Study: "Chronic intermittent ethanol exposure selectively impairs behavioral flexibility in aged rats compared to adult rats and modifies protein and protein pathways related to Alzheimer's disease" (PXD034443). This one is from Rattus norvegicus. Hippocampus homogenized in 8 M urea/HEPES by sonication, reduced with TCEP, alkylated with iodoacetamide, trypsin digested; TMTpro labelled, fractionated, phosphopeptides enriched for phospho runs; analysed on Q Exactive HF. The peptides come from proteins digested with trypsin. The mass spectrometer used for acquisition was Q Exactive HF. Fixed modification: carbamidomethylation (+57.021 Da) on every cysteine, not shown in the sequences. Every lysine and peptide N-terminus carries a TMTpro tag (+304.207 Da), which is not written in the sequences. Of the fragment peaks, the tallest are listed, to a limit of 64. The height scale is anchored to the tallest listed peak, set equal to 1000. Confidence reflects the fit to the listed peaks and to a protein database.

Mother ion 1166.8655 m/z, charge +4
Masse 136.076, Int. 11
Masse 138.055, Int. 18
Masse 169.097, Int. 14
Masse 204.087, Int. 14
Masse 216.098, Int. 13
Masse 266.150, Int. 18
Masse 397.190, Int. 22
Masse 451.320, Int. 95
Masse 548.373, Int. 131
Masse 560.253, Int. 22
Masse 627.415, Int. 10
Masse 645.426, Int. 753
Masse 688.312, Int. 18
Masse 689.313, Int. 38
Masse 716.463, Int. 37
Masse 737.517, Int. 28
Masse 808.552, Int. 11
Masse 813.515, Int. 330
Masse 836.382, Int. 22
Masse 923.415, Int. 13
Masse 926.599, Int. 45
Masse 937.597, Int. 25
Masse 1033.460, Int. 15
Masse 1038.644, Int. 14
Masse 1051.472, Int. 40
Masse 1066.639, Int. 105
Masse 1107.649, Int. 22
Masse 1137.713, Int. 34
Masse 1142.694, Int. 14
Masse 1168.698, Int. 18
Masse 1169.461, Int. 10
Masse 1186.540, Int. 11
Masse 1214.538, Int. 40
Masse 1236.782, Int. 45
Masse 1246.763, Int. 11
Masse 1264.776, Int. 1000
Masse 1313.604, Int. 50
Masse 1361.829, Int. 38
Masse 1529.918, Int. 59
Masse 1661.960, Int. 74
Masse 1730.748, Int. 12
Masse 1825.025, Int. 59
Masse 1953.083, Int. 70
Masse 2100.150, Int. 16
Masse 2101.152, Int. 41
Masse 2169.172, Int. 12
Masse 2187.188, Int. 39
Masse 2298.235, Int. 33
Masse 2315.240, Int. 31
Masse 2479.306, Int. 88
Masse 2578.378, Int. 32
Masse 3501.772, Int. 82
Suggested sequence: KAEEVVPPAMYQFSQYVCQQTGLEMSQLPAPPK (highly likely, 90%)
Monoisotopic mass: 4663.4310 Da; Share of listed intensity explained: 75%; Observed mass: 4663.433 Da; Order not shown by the fragments: P8-A9, M10-Q27
Peak annotations: y1 at 451.320; y2 at 548.373; y3 at 645.426; y4 at 716.463; y5 at 813.515; y6 at 926.599; b1 at 737.517; b2 at 808.552; b3 at 937.597; b4 at 1066.639; b6 at 1264.776; b7 at 1361.829; b9 at 1529.918; y3-18 at 627.415; b6-18 at 1246.763; b14-17 at 2169.172; a4 at 1038.644; a6 at 1236.782; internal-PA at 169.097; internal-SQ at 216.098; internal-PPA at 266.150; internal-PPAM at 397.190; internal-PPAMY at 560.253; internal-PPAMYQ at 688.312; imm. Y at 136.076